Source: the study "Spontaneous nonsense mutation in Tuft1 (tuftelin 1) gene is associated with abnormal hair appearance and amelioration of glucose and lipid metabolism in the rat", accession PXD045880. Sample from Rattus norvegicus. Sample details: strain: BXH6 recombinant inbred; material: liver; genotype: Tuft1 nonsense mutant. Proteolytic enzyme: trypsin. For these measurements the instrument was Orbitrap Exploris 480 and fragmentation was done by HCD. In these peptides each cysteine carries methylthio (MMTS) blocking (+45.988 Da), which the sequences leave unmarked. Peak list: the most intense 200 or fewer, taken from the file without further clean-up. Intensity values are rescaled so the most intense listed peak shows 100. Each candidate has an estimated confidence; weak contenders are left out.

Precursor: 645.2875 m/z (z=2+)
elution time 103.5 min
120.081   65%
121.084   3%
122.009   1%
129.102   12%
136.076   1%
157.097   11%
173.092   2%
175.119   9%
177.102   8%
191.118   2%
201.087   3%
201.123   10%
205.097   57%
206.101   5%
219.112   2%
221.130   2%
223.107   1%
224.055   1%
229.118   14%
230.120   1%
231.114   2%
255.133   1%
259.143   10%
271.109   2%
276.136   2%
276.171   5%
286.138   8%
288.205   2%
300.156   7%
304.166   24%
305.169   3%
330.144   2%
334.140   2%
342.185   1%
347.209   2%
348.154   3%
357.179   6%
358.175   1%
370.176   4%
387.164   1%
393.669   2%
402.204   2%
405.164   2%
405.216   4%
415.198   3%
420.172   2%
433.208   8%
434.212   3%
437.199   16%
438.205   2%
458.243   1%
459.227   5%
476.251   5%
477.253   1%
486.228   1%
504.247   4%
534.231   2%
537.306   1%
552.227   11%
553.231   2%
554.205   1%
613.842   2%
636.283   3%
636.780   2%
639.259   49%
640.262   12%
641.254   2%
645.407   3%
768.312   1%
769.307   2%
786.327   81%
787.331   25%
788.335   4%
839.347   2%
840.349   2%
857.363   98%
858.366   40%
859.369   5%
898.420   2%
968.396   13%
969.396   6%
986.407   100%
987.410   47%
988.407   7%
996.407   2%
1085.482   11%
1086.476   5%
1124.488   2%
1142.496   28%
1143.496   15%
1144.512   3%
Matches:
#1 FGVEAFSDCLR | 99%
Elemental formula: C56H84N14O17S2
Theoretical neutral mass: 1288.5580 Da
Intensity explained: 93%
Source protein: D-beta-hydroxybutyrate dehydrogenase, mitochondrial (Bdh1, P29147)
Protein positions: 213-223
Protein's organism: Rattus norvegicus
Residues whose order the peaks leave open: none
Identified fragments: imm F = 120.081, imm F 13C = 121.084, internal GV-28 = 129.102, internal GV = 157.097, internal EA-28 = 173.092, y1 = 175.119, a2 = 177.102, internal AF-28 = 191.118, internal EA = 201.087, internal VE-28 = 201.123, b2 = 205.097, b2 13C = 206.101, internal AF = 219.112, internal VE = 229.118, internal VE 13C = 230.120, a3 = 276.171, internal GVE = 286.138, y2 = 288.205, internal VEA = 300.156, b3 = 304.166, b3 13C = 305.169, internal EAF-18 = 330.144, internal EAF = 348.154, internal GVEA = 357.179, y6^2 = 393.669, b4-18 = 415.198, y3-17 = 420.172, b4 = 433.208, b4 13C = 434.212, y3 = 437.199, y3 13C = 438.205, a5 = 476.251, a5 13C = 477.253, b5 = 504.247, y9-18^2 = 534.231, y4 = 552.227, y4 13C = 553.231, prec-18^2 = 636.283, prec-18^2 13C = 636.780, y5 = 639.259, y5 13C = 640.262, y6-18 = 768.312, y6-17 = 769.307, y6 = 786.327, y6 13C = 787.331, y6 13C2 = 788.335, y7-18 = 839.347, y7-18 13C = 840.349, y7 = 857.363, y7 13C = 858.366, y7 13C2 = 859.369, y8-18 = 968.396, y8-18 13C = 969.396, y8 = 986.407, y8 13C = 987.410, y8 13C2 = 988.407, y9 = 1085.482, y9 13C = 1086.476, y10-18 = 1124.488, y10 = 1142.496, y10 13C = 1143.496